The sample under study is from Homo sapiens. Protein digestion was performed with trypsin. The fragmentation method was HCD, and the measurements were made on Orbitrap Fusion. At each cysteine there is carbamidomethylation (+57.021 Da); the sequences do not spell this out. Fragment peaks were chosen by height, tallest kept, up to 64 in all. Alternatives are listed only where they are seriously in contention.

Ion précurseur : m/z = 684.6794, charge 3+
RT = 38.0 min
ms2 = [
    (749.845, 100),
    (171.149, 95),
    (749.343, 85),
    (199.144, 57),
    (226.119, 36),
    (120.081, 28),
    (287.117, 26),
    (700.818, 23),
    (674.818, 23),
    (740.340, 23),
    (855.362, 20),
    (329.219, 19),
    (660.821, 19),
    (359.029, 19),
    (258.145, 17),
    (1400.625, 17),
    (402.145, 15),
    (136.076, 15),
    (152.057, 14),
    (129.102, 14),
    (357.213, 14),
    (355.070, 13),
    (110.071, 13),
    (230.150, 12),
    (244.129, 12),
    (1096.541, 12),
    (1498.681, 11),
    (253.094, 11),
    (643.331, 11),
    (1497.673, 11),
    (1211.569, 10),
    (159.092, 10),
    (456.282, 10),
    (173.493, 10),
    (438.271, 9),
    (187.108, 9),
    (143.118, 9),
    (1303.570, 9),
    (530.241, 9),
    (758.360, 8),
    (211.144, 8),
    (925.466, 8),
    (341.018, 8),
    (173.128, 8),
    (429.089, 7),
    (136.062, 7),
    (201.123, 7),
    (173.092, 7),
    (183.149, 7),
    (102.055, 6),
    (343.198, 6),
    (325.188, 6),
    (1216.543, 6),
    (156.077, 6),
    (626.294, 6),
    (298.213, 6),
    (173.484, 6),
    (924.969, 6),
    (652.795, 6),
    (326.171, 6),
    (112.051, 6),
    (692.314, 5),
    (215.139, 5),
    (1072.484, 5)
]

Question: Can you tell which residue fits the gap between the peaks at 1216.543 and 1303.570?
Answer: The two peaks differ by 87.027; this matches serine (S), residue mass 87.032.

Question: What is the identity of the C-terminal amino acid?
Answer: The residue is methionine (M).

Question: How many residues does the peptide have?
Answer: Number of residues: 19.

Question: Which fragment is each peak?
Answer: 110.071 Imm-H; 159.092 Imm-W; 171.149 a2; 183.149 internal-LP-CO; 187.108 internal-VS; 199.144 b2; 211.144 internal-LP; 244.129 internal-KD; 253.094 internal-DH; 258.145 internal-SGL; 287.117 y2; 298.213 b3; 343.198 internal-VVSG; 357.213 internal-DLK; 402.145 y3; 530.241 y4; 626.294 y5-NH3; 643.331 y5; 700.818 y12(2+); 740.340 y6-H2O; 749.343 y13(2+); 749.845 y13(2+) isotope; 1072.484 y8; 1216.543 y10; 1303.570 y11; 1400.625 y12; 1497.673 y13; 1498.681 y13 isotope

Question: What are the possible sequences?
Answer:
* VVVSGLPPSGSWQDLKDHM (0.99)

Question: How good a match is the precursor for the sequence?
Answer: Error +0.9 ppm vs. calculated m/z 684.6788.

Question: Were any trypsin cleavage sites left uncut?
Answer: The enzyme failed to cut after K16, giving a count of 1.

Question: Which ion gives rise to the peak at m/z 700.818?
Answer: It is y12(2+) at m/z 700.818: the last 12 residues (PSGSWQDLKDHM), charge 2+.